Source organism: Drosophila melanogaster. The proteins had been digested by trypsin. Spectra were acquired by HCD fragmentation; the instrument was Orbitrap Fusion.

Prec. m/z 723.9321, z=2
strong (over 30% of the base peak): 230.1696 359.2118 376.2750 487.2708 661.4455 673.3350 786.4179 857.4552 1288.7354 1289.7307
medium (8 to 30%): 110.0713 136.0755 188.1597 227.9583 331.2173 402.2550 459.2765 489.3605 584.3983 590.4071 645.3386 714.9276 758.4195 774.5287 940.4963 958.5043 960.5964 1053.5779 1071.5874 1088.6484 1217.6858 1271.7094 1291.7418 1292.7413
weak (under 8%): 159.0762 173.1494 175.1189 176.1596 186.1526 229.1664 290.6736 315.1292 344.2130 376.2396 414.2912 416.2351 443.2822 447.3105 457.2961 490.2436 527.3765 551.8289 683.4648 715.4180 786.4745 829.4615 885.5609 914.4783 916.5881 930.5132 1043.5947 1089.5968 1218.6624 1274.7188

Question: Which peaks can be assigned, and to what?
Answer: 230.1696 -> tag ion, 315.1292 -> int QE(+57.02), 331.2173 -> a1, 359.2118 -> b1, 376.2750 -> y1, 459.2765 -> a2, 487.2708 -> b2, 489.3605 -> y2, 590.4071 -> y3, 645.3386 -> a3, 661.4455 -> y4, 673.3350 -> b3, 714.9276 -> p-H2O++, 715.4180 -> p-NH3++, 758.4195 -> a4, 774.5287 -> y5, 786.4179 -> b4, 829.4615 -> a5, 857.4552 -> b5, 930.5132 -> a6, 940.4963 -> b6-H2O, 958.5043 -> b6, 960.5964 -> y6, 1043.5947 -> a7, 1053.5779 -> b7-H2O, 1071.5874 -> b7, 1088.6484 -> y7

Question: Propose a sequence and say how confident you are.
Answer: (+229.16)-EQE(+57.02)LATLK(+229.16)
How sure: good
Other possibilities: nothing close